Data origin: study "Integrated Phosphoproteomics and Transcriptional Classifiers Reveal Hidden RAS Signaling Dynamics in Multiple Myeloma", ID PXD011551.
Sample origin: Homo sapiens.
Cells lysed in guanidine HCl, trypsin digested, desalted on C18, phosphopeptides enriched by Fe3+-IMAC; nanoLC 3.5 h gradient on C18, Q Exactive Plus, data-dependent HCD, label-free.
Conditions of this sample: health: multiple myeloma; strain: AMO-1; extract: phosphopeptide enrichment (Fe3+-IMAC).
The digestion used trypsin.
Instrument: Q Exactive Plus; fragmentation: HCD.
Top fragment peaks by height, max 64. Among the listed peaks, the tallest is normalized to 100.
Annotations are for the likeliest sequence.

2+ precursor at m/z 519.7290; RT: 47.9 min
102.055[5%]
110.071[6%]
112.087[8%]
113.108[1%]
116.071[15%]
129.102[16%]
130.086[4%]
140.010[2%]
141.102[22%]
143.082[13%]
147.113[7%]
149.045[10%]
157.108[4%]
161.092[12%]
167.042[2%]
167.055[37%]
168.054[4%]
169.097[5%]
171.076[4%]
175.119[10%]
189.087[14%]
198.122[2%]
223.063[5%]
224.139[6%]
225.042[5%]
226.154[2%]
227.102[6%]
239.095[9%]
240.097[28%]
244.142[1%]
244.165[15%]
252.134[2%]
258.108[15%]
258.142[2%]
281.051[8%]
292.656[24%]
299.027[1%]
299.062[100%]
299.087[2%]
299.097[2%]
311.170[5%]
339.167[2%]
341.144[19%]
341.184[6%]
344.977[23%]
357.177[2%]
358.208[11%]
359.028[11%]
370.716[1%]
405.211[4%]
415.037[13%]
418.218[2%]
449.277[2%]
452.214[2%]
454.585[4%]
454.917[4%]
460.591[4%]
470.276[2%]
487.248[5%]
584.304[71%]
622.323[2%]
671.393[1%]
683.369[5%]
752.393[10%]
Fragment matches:
584.30	y5
292.66	y5++
341.14	internal PEN
129.10	y1-H2O
244.17	y2
258.11	b3-H3PO4
189.09	b2
161.09	a2
358.21	y3
752.39	y7-H3PO4
147.11	y1
341.18	y3-NH3
102.06	immonium E
487.25	y4
683.37	y6
130.09	y1-NH3
171.08	b2-H2O
226.15	y2-H2O
357.18	b4-H3PO4
Ranked matches: {"STS(+79.97)VPENPK": 0.90}
Modified residues: phosphorylation on S3
Molecular formula: C40H68N11O19P
Calculated monoisotopic mass: 1037.4431 Da
Cleavages seen: 7 of 8
Organism: Homo sapiens